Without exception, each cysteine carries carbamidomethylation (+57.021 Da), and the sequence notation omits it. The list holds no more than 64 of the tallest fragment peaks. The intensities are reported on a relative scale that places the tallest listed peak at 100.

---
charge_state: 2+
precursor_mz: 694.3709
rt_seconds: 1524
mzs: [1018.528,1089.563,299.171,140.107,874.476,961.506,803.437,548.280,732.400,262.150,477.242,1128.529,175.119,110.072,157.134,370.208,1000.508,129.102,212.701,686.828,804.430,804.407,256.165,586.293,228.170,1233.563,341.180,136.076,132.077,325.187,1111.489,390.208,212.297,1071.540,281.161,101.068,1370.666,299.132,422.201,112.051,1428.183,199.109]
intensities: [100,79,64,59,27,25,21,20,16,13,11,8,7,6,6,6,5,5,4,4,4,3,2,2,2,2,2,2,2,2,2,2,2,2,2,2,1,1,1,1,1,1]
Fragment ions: 175.119 (y1), 262.150 (y2), 390.208 (y3), 477.242 (y4), 548.280 (y5), 732.400 (y6), 803.437 (y7), 874.476 (y8), 961.506 (y9), 1018.528 (y10), 1089.563 (y11), 299.171 (b3), 370.208 (b4), 1000.508 (y10-18), 281.161 (b3-18), 228.170 (int(K[Propionyl]A-28)), 256.165 (int(K[Propionyl]A))
Best match: GGK[Propionyl]AGSAAK[Propionyl]ASQSR [0.90]
Modifications: propionylation on K3 and propionylation on K9
Calculated mass: 1386.7215 Da
Precursor error: +4.1 ppm
Measured neutral mass: 1386.727 Da

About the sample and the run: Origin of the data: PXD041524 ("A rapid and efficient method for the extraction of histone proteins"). The sample derives from Saccharomyces cerevisiae. Histones extracted with acidified ethanol and processed by filter-aided sample preparation; peptides separated on home-made C18 column, 56-min acetonitrile gradient, Easy nLC-1000 with Q Exactive HF, data-dependent top-15 HCD. The proteins were cleaved with trypsin. Acquisition was done on Q Exactive HF.